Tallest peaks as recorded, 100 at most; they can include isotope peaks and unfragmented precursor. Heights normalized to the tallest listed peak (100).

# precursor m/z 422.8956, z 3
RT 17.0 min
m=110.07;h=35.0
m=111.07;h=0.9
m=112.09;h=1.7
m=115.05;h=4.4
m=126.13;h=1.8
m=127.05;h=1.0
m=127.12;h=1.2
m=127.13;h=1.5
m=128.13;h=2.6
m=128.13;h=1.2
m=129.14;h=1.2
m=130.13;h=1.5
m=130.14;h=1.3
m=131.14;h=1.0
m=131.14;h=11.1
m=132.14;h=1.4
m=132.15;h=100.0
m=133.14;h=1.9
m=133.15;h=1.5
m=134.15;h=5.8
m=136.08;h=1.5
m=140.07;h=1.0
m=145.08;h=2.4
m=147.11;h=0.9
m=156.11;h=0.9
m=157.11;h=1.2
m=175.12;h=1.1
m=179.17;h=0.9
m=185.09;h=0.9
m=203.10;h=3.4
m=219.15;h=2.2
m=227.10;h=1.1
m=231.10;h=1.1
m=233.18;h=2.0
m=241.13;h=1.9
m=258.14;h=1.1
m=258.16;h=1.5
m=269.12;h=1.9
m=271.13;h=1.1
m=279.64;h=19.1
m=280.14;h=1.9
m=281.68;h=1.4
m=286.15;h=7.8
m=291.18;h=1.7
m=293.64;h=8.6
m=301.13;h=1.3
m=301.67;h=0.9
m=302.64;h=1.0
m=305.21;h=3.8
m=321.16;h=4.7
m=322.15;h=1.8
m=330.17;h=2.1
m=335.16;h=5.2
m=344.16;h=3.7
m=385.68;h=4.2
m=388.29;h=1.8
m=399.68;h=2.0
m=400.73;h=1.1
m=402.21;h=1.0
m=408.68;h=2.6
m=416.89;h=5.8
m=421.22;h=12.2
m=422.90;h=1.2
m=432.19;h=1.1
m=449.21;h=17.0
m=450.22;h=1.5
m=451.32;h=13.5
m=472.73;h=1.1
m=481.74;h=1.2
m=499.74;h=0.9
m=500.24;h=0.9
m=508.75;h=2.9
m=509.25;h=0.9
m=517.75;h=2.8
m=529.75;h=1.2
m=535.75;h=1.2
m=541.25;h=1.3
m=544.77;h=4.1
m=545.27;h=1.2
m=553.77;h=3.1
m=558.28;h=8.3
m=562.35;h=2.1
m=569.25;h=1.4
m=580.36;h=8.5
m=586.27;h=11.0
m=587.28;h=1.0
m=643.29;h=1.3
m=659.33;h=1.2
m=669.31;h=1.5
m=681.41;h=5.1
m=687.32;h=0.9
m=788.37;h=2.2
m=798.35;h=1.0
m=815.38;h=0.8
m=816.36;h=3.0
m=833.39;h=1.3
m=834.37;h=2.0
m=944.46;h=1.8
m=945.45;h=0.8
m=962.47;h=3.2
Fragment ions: 451.32 y1, 580.36 y2, 681.41 y3, 286.15 b2, 449.21 b3, 586.27 b4, 293.64 b4^2+, 687.32 b5, 344.16 b5^2+, 816.36 b6, 408.68 b6^2+, 562.35 y2-18, 281.68 y2-18^2+, 400.73 y4-18^2+, 269.12 b2-17, 432.19 b3-17, 569.25 b4-17, 669.31 b5-18, 335.16 b5-18^2+, 798.35 b6-18, 399.68 b6-18^2+, 258.16 a2, 421.22 a3, 558.28 a4, 659.33 a5, 788.37 a6, 416.89 parent-18^3+, 422.90 parent^3+, 203.10 int TE-28, 231.10 int TE, 301.13 int YH, 110.07 imm. H, 112.09 imm. R-17, 136.08 imm. Y, 305.21 tag ion, 126.13 tag reporter, 127.12 tag reporter, 127.13 tag reporter, 128.13 tag reporter, 128.13 tag reporter, 129.14 tag reporter, 130.13 tag reporter, 130.14 tag reporter, 131.14 tag reporter, 131.14 tag reporter, 132.14 tag reporter, 132.15 tag reporter, 133.14 tag reporter, 133.15 tag reporter, 134.15 tag reporter, 111.07 imm. H iso1, 450.22 b3 iso1, 587.28 b4 iso1
Candidates:
- REYHTEK(tmtpro) - firm
Modifications: a TMTpro tag on K7
Matched intensity: 76%
Cleavages seen: 5 of 6
Protein: Fibrinogen alpha chain (FGA, P02671)
Position in protein: 426-432
Organism: Homo sapiens
Observed mass: 1265.665 Da

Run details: Biological source: Homo sapiens. Protease: trypsin. The mass spectrometer used was Orbitrap Exploris 480, with HCD as the fragmentation method.